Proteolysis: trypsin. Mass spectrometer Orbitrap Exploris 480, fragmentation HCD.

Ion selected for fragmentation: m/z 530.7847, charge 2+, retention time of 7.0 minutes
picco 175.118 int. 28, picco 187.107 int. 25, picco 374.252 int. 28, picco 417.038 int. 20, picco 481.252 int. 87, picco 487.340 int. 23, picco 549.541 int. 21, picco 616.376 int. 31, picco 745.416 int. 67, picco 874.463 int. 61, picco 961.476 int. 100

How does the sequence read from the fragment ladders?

Precursor neutral mass is 1059.555 Da (m/z 530.7847, charge state 2+).

y series, C-terminal residue first, counted from water plus a proton (19.018):
y1 175.118: +156.100 = R
y3 374.252: +199.134 = a gap consistent with A + K
y4 487.340: +113.088 = L/I
y5 616.376: +129.036 = E
y6 745.416: +129.040 = E
y7 874.463: +129.047 = E
y8 961.476: +87.013 = S
From: last y ion; to: whole peptide (MH+); difference: 99.09 = V

These steps get as far as VSEEEL<gap 199.134>R, leaving the gaps open. Any L could be I.

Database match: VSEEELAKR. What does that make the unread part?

- AK: calculated 199.132, observed 199.134
The peptide's calculated mass is 1059.556 Da.

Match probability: 0.99
Fragment matches: 175.12 y1, 187.11 b2, 374.25 y3, 481.25 y8^2, 487.34 y4, 616.38 y5, 745.42 y6, 874.46 y7, 961.48 y8